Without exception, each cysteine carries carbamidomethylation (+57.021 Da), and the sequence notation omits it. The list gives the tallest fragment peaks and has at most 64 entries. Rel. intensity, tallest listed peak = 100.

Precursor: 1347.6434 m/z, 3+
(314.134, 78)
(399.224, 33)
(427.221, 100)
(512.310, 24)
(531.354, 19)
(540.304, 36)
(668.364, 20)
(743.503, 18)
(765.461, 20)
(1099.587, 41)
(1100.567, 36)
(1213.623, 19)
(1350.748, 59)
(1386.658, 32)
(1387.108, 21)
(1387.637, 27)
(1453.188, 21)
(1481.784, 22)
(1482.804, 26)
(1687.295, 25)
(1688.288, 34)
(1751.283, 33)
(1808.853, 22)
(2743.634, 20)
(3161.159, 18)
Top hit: SPELIGAGDQGIMFGYATDETENYMPLTHHYATLLGK
Reliability: high
Alternatives: none
Modified residues: none; Monoisotopic mass: 4039.8972 Da; Error: +2.8 ppm; Intensity explained: 65%; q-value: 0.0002; Precursor neutral mass: 4039.908 Da; Stretches of unproven order: S1-E3, G6-A7, G8-M13, F14-T18, D19-Y24, P26-H30, Y31-A32, T33-K37
Fragment matches:
  531.354 y5
  765.461 y7
  1350.748 y12
  1481.784 y13
  1386.658 y24^2
  1687.295 y30^2
  1751.283 y32^2
  314.134 b3
  427.221 b4
  540.304 b5
  668.364 b7
  1808.853 b18
  399.224 a4
  512.310 a5

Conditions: Recorded for this sample: organism: Plasmodium falciparum; strain: NF54; extract: streptavidin pull-down of biotinylated proteins; method: nanoLC-MS/MS Orbitrap Exploris 480 DDA positive mode. The protein sample was treated with trypsin for digestion. The method of fragmentation was HCD.